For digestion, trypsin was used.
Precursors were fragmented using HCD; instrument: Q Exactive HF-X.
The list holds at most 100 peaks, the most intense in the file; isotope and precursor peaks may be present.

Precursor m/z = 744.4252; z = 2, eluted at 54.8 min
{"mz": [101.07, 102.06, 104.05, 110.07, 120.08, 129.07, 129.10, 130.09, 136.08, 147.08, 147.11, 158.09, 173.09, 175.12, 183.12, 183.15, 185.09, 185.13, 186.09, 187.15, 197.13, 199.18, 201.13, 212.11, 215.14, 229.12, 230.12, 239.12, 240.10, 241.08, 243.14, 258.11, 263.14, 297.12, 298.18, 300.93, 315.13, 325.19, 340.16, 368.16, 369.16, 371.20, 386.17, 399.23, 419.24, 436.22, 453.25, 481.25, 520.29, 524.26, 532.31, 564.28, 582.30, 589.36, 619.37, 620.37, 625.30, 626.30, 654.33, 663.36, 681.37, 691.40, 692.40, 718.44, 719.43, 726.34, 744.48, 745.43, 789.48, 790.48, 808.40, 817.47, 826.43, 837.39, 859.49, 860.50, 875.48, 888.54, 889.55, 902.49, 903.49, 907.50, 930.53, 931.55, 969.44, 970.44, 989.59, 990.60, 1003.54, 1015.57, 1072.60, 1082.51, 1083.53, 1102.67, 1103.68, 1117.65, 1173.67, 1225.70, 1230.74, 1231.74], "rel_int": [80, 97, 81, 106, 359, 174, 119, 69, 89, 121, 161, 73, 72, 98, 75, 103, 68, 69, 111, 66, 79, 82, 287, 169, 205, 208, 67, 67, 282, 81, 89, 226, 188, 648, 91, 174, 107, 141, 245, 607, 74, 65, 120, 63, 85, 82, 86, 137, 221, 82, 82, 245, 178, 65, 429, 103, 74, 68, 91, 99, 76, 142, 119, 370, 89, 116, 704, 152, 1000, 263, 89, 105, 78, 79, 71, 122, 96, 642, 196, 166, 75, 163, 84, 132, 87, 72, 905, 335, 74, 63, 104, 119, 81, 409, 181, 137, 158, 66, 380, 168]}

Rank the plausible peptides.
EQGALTVAVVTRPF [0.99]

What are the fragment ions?
y7 at 789.48 | y9 at 989.59 | b3-18 at 297.12 | y8 at 888.54 | b4-18 at 368.16 | y5 at 619.37 | y10 at 1102.67 | y12 at 1230.74 | y6 at 718.44 | imm F at 120.08 | y9+i at 990.60 | int(TV) at 201.13 | b2-18 at 240.10 | y7+i at 790.48 | b2 at 258.11 | y4 at 520.29 | int(LT) at 215.14 | y8+i at 889.55 | y2 at 263.14 | y10+i at 1103.68 | b6-18 at 582.30 | int(GA) at 129.07 | y12+i at 1231.74 | b5-18 at 481.25 | b4 at 386.17 | int(QG) at 186.09 | b3 at 315.13 | y5+i at 620.37 | a1 at 102.06 | y3 at 419.24 | b2-17 at 241.08 | imm Q at 101.07 | int(LT-18) at 197.13 | b7-18 at 681.37 | int(TV-18) at 183.12 | b4-18+i at 369.16 | int(QG-28) at 158.09 | int(AL) at 185.13 | a2 at 230.12 | b12 at 1225.70 | int(LT-28) at 187.15

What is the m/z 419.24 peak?
m/z 419.24 is labelled y3, which refers to the last 3 residues (RPF), charge 1+.